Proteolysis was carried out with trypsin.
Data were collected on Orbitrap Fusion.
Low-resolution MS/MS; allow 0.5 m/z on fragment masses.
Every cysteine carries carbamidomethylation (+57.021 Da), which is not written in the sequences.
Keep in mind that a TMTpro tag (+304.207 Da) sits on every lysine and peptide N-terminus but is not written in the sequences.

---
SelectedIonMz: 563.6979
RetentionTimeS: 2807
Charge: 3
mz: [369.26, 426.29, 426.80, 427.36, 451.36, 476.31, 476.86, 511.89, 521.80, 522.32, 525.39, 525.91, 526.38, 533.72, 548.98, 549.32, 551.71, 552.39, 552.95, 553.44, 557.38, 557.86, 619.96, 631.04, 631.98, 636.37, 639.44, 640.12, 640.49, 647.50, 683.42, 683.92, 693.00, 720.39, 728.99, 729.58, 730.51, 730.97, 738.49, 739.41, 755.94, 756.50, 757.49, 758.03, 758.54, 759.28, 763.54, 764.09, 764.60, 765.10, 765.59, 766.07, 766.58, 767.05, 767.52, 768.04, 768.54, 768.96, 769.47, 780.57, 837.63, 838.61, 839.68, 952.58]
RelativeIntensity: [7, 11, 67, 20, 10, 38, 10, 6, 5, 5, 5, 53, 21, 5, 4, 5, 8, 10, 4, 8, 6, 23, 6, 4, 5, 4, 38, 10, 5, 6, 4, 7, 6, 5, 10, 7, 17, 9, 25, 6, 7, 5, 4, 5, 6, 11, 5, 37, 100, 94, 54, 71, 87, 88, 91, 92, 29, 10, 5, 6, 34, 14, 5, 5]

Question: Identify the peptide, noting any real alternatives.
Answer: KDVVSTK
ID confidence: 99%
Lower-ranked matches: none close

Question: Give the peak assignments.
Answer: 451.36 [y1] | 552.39 [y2] | 639.44 [y3] | 738.49 [y4] | 837.63 [y5] | 952.58 [y6] | 476.86 [y6^2] | 426.80 [b2^2] | 476.31 [b3^2] | 525.91 [b4^2] | 619.96 [b6^2] | 557.86 [precursor-18^3] | 739.41 [y4 M+1] | 838.61 [y5 M+1]

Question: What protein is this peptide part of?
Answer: C-type lectin domain family 3 member B (CLEC3B, F6T0W5), residues 36 to 42 (other genes whose proteins hold it: 1).

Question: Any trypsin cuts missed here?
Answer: 1, located after K1.

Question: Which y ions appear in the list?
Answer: y1, y2, y3, y4, y5 and y6.

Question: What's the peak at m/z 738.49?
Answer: m/z 738.49 = y4; the last 4 residues (VSTK), charge 1+.